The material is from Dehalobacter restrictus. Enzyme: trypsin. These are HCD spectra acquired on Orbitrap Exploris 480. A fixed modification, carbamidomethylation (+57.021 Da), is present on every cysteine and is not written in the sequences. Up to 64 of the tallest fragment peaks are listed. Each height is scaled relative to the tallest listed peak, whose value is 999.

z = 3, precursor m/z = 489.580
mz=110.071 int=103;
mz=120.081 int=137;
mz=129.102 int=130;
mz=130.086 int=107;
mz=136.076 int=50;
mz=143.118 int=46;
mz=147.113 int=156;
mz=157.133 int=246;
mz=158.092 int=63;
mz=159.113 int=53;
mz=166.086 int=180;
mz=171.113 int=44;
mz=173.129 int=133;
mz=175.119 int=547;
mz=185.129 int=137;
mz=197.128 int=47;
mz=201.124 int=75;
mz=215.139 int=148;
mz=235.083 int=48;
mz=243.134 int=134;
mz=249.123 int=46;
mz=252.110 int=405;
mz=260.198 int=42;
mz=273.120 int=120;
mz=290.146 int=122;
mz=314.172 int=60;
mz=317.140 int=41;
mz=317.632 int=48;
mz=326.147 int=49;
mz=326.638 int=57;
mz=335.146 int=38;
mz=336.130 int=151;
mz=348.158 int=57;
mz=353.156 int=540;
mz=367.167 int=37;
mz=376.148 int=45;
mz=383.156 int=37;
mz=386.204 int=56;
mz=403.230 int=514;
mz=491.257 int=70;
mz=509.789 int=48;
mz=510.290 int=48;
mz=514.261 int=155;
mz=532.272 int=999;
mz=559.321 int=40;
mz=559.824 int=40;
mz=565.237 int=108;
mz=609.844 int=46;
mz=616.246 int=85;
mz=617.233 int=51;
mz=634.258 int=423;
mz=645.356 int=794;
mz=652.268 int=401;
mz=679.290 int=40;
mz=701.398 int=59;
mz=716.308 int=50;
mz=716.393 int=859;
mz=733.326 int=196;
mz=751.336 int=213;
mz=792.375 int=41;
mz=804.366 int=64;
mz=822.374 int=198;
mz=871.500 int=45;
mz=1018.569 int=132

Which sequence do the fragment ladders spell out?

Neutral mass 1465.718 Da (precursor m/z 489.580, 3+).

y series, C-terminal residue first, counted from water plus a proton (19.018):
y1 175.119: +156.101 = R
y2 290.146: +115.027 = D
y3 403.230: +113.084 = L/I
y4 532.272: +129.042 = E
y5 645.356: +113.084 = L/I
y6 716.393: +71.037 = A
Intact peptide (MH+) less the final y ion: 750.33 = a gap of unknown composition

b series read N-terminus first; origin at a proton (1.007):
b2 252.110: +251.103 = a gap that fits H + N (order open)
b3 353.156: +101.046 = T
b5 565.237: +212.081 = a gap that fits D + P (order open)
b6 652.268: +87.031 = S
b7 751.336: +99.068 = V
b8 822.374: +71.038 = A

These steps get as far as <251.103>T<212.081>SVALELDR, leaving the gaps open. Each L may be isoleucine.

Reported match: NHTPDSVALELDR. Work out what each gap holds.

251.103 Da is NH, whose residues add up to 251.102.
212.081 Da is PD, whose residues add up to 212.080.
Total: 1465.716 Da calculated, 1465.718 Da from the precursor.

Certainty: 99%
Identified fragments: 110.071 is imm(H), 143.118 is VA-CO internal, 157.133 is AL-CO internal, 158.092 is y1-NH3, 171.113 is VA internal, 175.119 is y1, 185.129 is AL internal, 215.139 is LE-CO internal, 235.083 is b2-NH3, 243.134 is LE internal, 252.110 is b2, 273.120 is y2-NH3, 290.146 is y2, 314.172 is ALE internal, 317.632 is b6-H2O^2, 326.638 is b6^2, 335.146 is b3-H2O, 336.130 is b3-NH3, 353.156 is b3, 367.167 is b7-H2O^2, 386.204 is y3-NH3, 403.230 is y3, 514.261 is y4-H2O, 532.272 is y4, 565.237 is b5, 634.258 is b6-H2O, 645.356 is y5, 652.268 is b6, 716.393 is y6, 733.326 is b7-H2O, 751.336 is b7, 804.366 is b8-H2O, 822.374 is b8